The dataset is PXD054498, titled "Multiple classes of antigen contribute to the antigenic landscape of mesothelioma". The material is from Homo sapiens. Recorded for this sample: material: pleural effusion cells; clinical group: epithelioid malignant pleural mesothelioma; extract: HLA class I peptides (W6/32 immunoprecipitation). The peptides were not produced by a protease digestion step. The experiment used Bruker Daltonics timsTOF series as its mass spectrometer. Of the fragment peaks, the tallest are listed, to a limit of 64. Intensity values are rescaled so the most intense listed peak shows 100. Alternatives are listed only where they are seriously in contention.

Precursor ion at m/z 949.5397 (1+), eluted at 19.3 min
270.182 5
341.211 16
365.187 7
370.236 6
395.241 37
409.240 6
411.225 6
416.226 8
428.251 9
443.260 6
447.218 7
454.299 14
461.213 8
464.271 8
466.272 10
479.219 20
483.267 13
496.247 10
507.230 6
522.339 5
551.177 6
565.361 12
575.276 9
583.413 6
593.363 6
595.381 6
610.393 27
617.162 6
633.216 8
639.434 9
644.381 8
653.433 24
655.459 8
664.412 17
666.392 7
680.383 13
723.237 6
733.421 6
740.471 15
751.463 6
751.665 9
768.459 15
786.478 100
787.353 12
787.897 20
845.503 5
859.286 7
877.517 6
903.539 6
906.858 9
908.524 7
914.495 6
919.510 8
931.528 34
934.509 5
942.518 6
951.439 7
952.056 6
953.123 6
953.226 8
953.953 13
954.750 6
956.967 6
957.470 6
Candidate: VVAALRASY (prob. 99%)
Mods: none
Calculated monoisotopic mass: 948.5393 Da
Error: -7.2 ppm
Matched intensity: 29%
Backbone bonds with an ion: 5 of 8
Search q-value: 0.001
Neutral mass: 948.532 Da
Matched peaks:
* 270.182 = b3
* 341.211 = b4
* 428.251 = int. LRAS
* 454.299 = b5
* 479.219 = y4-NH3
* 496.247 = y4
* 593.363 = b6-NH3
* 610.393 = b6
* 664.412 = b7-NH3
* 680.383 = y6
* 733.421 = y7-H2O
* 740.471 = a8
* 751.463 = b8-NH3
* 768.459 = b8
* 931.528 = p-H2O